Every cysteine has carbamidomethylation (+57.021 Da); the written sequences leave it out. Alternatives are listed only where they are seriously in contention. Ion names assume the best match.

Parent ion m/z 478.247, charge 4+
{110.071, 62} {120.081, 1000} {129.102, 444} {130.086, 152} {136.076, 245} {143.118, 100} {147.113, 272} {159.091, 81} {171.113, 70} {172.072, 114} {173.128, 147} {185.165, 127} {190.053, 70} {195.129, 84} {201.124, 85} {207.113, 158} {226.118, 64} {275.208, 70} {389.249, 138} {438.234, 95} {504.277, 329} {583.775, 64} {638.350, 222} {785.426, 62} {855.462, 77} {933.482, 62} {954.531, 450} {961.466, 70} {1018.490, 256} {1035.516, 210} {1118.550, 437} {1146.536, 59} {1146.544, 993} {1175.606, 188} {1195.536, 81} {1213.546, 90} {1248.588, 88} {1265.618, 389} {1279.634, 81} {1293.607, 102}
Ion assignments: 147.113 [y1 +K], 275.208 [y2 +K], 389.249 [y3 +N], 195.129 [y3 2+], 504.277 [y4 +D], 1213.546 [y10], 961.466 [b9], 1018.490 [b10 +G], 1146.544 [b11 +Q], 1293.607 [b12 +F], 129.102 [y1-H2O], 130.086 [y1-NH3], 438.234 [y7-NH3 2+], 1195.536 [y10-H2O], 185.165 [a2], 1118.550 [a11], 1265.618 [a12], 120.081 [immonium F]
Putative peptide: VLNASVIPEGQFIDNKK, carrying a calcium ion in place of two protons (+37.947 Da) at an undetermined site
Estimated confidence: fairly high, 90%
Neutral mass: 1908.959 Da

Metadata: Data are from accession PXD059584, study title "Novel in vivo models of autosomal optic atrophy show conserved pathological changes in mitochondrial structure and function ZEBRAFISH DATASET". organism=Danio rerio. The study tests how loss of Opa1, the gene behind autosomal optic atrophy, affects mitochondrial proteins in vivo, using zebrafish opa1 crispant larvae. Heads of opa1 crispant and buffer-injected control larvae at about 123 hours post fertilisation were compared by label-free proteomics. Proteolytic enzyme: trypsin. The spectra were recorded on Q Exactive. Peaks come from MaxQuant's processed lists, in which most multiply charged fragments are given as 1+.